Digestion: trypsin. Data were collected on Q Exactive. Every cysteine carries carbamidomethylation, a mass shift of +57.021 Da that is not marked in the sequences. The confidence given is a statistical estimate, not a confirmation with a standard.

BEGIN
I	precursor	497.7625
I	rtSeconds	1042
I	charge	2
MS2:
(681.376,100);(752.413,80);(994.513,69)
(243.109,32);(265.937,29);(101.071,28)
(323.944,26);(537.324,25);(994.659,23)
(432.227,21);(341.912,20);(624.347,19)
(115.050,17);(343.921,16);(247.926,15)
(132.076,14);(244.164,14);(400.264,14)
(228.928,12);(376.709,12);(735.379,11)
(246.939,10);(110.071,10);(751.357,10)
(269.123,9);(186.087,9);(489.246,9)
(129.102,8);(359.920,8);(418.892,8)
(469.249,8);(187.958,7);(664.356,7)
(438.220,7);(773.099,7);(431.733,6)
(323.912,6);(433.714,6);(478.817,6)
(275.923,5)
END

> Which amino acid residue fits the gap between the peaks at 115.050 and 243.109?
The gap is 128.059, which matches glutamine (Q), residue mass 128.059.

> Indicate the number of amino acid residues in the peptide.
10 residues.

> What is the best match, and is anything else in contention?
GGQAGSHRPK
Confidence in the match: secure, 99%

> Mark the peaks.
244.16  y2
400.26  y3
537.32  y4
624.35  y5
681.38  y6
752.41  y7
376.71  y7++
469.25  y9++
115.05  b2
243.11  b3
751.36  b8
129.10  y1-H2O
664.36  y6-NH3
735.38  y7-NH3
431.73  y8-H2O++
432.23  y8-NH3++
489.25  precursor-NH3++
994.51  precursor
186.09  GQ internal
438.22  GSHR internal
101.07  immonium Q
110.07  immonium H

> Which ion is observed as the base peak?
The identity of the m/z 681.376 peak is y6: the last 6 residues (GSHRPK), charge 1+.

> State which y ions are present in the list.
y2, y3, y4, y5, y6, y7 and y9.

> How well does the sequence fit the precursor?
Theoretical m/z 497.7625; mass error 0.0 ppm.

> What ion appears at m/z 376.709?
Peak at m/z 376.709, assigned y7++: the last 7 residues (AGSHRPK), charge 2+.